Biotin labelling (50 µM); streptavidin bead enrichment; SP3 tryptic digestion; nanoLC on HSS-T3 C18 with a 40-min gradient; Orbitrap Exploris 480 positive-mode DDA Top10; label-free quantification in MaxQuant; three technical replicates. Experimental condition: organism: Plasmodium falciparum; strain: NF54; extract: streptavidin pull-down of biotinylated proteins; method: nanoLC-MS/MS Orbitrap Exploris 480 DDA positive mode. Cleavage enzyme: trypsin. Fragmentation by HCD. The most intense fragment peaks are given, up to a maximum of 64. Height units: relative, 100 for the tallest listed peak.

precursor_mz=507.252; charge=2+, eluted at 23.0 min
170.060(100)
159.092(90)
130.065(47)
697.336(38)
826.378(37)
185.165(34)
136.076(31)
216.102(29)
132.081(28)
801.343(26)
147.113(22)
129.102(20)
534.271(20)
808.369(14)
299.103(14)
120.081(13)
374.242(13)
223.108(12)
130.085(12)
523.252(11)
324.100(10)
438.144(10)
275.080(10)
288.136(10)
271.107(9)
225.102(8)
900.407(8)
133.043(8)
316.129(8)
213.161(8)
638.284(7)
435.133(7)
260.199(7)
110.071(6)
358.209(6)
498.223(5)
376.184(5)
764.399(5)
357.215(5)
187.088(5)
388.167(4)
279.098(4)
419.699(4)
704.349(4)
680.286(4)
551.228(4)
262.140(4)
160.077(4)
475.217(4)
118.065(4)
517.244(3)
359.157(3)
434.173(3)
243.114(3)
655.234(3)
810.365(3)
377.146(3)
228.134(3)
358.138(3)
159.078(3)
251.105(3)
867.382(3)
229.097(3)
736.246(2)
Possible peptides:
* IVYDFNDK, probability 0.99
PTMs: none
Formula: C47H68N10O15
Calculated monoisotopic mass: 1012.4866 Da
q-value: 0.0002
Stretches of unproven order: none
Annotation: immonium F (120.081), y1-H2O (129.102), y1-NH3 (130.085), immonium Y (136.076), y1 (147.113), a2 (185.165), b2 (213.161), y2 (262.140), b3-H2O (358.209), y3-NH3 (359.157), y3 (376.184), internal-DFN (377.146), y4 (523.252), y5 (638.284), y6 (801.343), b7 (867.382), y7 (900.407)
Likely interfering peptide: WEYC(+57.02)NLK (2+, m/z 506.73): y2 (260.199), b2 (316.129), y3 (374.242), y4 (534.271), y5 (697.336), y6 (826.378)